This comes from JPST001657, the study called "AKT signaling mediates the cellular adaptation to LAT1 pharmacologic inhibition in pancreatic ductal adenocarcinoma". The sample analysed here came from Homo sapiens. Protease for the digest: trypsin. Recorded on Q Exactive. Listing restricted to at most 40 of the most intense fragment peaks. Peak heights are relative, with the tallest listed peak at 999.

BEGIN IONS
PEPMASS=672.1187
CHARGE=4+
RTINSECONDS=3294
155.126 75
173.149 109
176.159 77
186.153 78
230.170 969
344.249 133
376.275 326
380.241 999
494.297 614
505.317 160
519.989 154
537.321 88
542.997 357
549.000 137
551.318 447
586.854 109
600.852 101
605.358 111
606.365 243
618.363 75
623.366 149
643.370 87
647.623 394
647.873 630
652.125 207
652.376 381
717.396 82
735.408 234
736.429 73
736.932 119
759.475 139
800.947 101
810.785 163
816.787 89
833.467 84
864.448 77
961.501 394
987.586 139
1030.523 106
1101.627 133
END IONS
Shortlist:
* [TMT6plex]-K[TMT6plex]GDIDNVK[TMT6plex]S[Phospho]PEETEK[TMT6plex]: 99%
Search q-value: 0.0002; Precursor neutral mass: 2684.446 Da; Residues the ladder does not order: K1-D3, I4-D5
Identified fragments: y1 (376.275), y2 (505.317), y3 (606.365), y4 (735.408), y5 (864.448), y6 (961.501), b3 (759.475), b3++ (380.241), b5 (987.586), b5++ (494.297), b6 (1101.627), b6++ (551.318), b7++ (600.852), b8+++ (519.989), y4-H2O (717.396), y7-H3PO4 (1030.523), y10-H3PO4++ (800.947), parent-H3PO4++++ (647.623), intact tag (230.170), parent-H3PO4++++ M+1 (647.873)